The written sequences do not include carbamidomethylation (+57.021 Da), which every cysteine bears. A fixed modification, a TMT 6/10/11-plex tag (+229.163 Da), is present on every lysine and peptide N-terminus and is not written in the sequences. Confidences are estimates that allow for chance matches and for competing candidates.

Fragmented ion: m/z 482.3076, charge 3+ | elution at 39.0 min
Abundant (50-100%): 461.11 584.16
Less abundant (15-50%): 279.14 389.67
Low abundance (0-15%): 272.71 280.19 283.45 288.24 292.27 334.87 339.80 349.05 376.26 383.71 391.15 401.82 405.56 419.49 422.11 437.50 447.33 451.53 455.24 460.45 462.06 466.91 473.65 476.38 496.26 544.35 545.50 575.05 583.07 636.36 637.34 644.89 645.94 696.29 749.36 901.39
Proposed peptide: RVM(+15.99)GLVPAK (high, 90%)
Formula: C59[13C]8H119N15[15N]2O15S
Calculated mass: 1443.9001 Da
Precursor mass error: +0.6 ppm
Bond coverage: 3 of 8
Protein match: Fatty acid synthase (FASN, P49327)
Residues: 1612-1620
Taxon: Homo sapiens
Neutral mass: 1443.901 Da
Ion assignments:
b6++: 451.53
y3: 544.35
y3++: 272.71
b5++: 401.82
y2: 447.33
y3 iso1: 545.50

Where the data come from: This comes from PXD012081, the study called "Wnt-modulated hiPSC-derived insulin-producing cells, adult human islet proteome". The sample under study is from Homo sapiens. Conditions of this sample: run type: fraction series; material: hiPSC-derived pancreatic endocrine cells and adult pancreatic islets (mixed in TMT pool); extract: basic pH reversed-phase peptide fraction. Protein cleavage by trypsin. Instrument used: Orbitrap Fusion. Fragmentation used: CID. Fragment masses are of low resolution, good to about 0.5 m/z.